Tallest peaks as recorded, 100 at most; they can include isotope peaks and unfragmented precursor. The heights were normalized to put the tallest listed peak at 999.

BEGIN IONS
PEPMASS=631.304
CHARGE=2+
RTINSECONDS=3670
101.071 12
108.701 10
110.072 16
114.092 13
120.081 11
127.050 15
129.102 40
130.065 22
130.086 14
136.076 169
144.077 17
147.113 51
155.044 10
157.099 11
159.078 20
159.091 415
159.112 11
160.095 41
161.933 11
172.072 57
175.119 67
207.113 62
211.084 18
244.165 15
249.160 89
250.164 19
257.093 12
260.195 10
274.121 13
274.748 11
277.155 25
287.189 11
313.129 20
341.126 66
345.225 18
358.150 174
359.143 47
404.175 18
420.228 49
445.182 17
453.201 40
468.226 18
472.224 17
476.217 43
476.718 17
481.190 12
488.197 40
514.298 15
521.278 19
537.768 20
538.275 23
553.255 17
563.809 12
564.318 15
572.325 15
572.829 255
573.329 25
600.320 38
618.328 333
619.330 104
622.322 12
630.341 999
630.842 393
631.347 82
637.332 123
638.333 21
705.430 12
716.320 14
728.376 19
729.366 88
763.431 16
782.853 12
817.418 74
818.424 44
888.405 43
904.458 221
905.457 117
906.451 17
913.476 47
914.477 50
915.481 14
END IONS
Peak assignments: 147.113 [y(1)+], 260.195 [y(2)+], 420.228 [y(3)+], 521.278 [y(4)+], 618.328 [y(5)+], 817.418 [y(7)+], 904.458 [y(8)+], 172.072 [b(2)+], 358.150 [b(3)+], 445.182 [b(4)+], 129.102 [y(1)-H2O+], 130.086 [y(1)-NH3+], 600.320 [y(5)-H2O+], 728.376 [y(6)-H2O+], 729.366 [y(6)-NH3+], 155.044 [b(2)-NH3+], 341.126 [b(3)-NH3+], 144.077 [a(2)+], 159.078 [int SA], 274.121 [int C[Carbamidomethyl]I], 472.224 [int PTC[Carbamidomethyl]I], 101.071 [Q immonium], 159.091 [W immonium], 160.095 [W immonium isotope], 619.330 [y(5)+ isotope], 818.424 [y(7)+ isotope], 905.457 [y(8)+ isotope]
Candidate: NGWSAQPTC[Carbamidomethyl]IK
Est. probability: 99%
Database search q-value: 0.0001; Precursor neutral mass: 1260.593 Da

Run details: The biological material was derived from Macaca mulatta. Sample details: material: cerebrospinal fluid. Cleavage enzyme: trypsin. Acquisition details: instrument Q Exactive, fragmentation HCD.